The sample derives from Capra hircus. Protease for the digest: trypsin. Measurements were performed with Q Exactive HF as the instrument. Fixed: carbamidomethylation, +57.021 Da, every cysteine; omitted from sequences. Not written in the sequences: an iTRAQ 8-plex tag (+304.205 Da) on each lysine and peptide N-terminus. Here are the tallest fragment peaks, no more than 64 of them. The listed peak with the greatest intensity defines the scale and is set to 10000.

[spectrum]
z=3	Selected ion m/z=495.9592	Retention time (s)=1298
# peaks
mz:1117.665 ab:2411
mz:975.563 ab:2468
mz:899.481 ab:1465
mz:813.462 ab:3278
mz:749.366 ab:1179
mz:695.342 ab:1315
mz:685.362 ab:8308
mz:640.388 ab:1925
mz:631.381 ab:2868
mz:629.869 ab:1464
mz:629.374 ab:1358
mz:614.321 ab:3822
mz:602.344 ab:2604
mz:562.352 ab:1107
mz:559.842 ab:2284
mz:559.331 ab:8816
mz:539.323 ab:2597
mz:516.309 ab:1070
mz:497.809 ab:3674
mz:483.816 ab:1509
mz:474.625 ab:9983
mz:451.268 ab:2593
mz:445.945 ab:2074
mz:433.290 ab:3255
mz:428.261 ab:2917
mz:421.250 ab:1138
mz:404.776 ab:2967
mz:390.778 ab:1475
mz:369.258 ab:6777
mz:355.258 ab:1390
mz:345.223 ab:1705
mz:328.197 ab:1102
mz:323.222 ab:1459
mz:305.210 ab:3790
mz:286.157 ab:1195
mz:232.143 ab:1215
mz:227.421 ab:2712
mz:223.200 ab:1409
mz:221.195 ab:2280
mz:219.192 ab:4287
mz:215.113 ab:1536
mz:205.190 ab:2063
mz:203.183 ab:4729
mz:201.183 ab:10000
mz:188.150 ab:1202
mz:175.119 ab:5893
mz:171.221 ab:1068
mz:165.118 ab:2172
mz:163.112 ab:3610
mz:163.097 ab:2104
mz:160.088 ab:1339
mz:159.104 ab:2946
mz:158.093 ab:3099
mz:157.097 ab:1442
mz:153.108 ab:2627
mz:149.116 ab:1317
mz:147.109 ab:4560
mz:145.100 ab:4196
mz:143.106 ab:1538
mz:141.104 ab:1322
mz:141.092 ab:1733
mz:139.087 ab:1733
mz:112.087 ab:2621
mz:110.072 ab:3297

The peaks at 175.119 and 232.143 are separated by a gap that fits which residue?
Difference 57.024, in line with glycine (G) (residue mass 57.021).

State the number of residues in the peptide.
8 amino acid residues.

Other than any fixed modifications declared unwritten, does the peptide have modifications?
Yes. Reportable: oxidation on M5.

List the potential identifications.
KAGEM(ox)LGR (confident)

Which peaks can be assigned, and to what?
175.12 is y1, 232.14 is y2, 345.22 is y3, 749.37 is y7, 369.26 is b1++, 404.78 is b2++, 433.29 is b3++, 497.81 is b4++, 158.09 is y1-NH3, 215.11 is y2-NH3, 328.20 is y3-NH3, 428.26 is y4-CH4SO, 614.32 is y6-CH4SO, 685.36 is y7-CH4SO, 474.63 is prec-CH4SO+++, 112.09 is immonium R-NH3, 305.21 is tag ion

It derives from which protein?
N-acetyl-D-glucosamine kinase (NAGK, A0A452G2N2), residues 237 to 244; number of other genes with the same peptide: 1.

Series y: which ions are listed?
y1, y2, y3 and y7.